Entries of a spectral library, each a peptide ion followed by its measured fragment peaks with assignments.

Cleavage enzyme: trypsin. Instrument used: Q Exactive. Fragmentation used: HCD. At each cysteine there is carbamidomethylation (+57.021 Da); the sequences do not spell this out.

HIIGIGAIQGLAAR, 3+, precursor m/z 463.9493
96.82 8
101.07 15 imm(Q)
102.06 6
110.07 11 imm(H)
115.09 14
120.04 3
120.08 28
128.07 3
129.10 9
130.09 5
131.12 3
136.08 4
141.07 3
143.12 56 IG-CO internal
144.10 3
146.06 12
147.11 11
157.13 6
158.09 5 y1-NH3
159.08 23
163.09 9
171.11 17 IG internal
173.13 38
174.05 13
175.12 20 y1
180.07 6
183.11 3
185.09 8
185.16 4
186.09 3 QG internal
187.07 9
187.11 2
201.12 9
212.10 4
213.09 4
223.16 10 a2
230.11 5
241.13 3
242.15 11 IQ internal
246.16 12 y2
246.18 3
249.12 4
251.15 12 b2
266.12 3
277.12 3
282.15 3
286.14 5
287.14 3
288.13 17
294.18 7
296.18 5 b6++
299.18 25
300.17 4 y3-NH3
308.18 4 y6++
317.19 18 y3
325.18 3
329.15 3
331.70 4 b7++
332.12 4
334.14 3
353.18 3
360.23 14
364.23 4 b3
370.70 4
379.21 3
401.22 3
403.16 12
421.26 10 b4
430.28 11 y4
447.22 3
475.25 14
478.28 2
480.78 2 b10++
487.30 100 y5
492.29 3
506.34 4 a5
534.34 9 b5
549.32 14
552.29 4
563.36 4 a6
574.32 18
591.36 37 b6
593.33 11
597.35 5
598.33 29 y6-NH3
615.36 76 y6
634.40 16 a7
644.39 4 b7-H2O
662.40 87 b7
685.35 5
703.36 26
726.24 34
728.23 4
728.44 7 y7
740.40 18
747.49 3 a8
775.48 11 b8
816.45 17
856.50 2 y9
1006.51 4
ID confidence: secure, 99%

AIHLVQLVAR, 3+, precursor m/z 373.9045
84.04 1
84.05 35 imm(Q-NH3)
84.08 4
86.10 100 imm(L/I)
86.10 2
87.06 4
88.04 5
96.82 12
101.07 23 imm(Q)
104.05 1
110.07 19 imm(H)
112.09 3 imm(R-NH3)
113.07 2
114.07 3
116.07 1
120.08 7
129.07 3
129.10 3
136.08 1
141.07 4
143.12 1 VA-CO internal
147.11 3
157.13 9 a2
158.09 17 y1-NH3
169.06 1
171.11 7 VA internal
173.12 5 y3++
175.12 44 y1
183.15 11
185.16 6 LV-CO internal
186.09 4
187.11 1
187.14 1
197.13 5
199.11 5
211.14 8
213.16 3 LV internal
223.16 4 IH-CO internal
229.13 10 y2-NH3
229.66 2 y4++
246.16 68 y2
251.15 15 IH internal
253.68 38
267.67 3 b5++
276.19 6
284.68 7
287.01 5
287.14 3
288.20 1
304.10 1
304.18 4 b3-H2O
308.18 3
309.19 14
310.19 1
317.19 97
317.22 2
321.65 1
322.19 42 b3
322.22 4
328.20 4 y3-NH3
330.19 4
331.70 4 b6++
345.18 1
345.22 77 y3
345.27 1
350.22 3 HLV internal
353.84 1
356.65 4
357.07 10
364.23 3 IHL internal
365.74 7
376.23 5
404.71 5
407.27 3 a4
421.25 3
433.22 4
435.27 45 b4
446.23 7
458.31 55 y4
459.78 4 y8-NH3++
468.29 1 y8++
478.28 1 HLVQ internal
506.34 4 a5
516.33 1 b5-H2O
518.31 3
534.34 27 b5
536.32 46
546.30 13
551.36 5
561.26 14
569.34 21 y5-NH3
586.37 7 y5
615.35 1
632.30 1
633.37 33
642.28 5
662.40 15 b6
758.46 4 b7-NH3
775.48 3 b7
781.50 1 y7-NH3
ID confidence: secure, 99%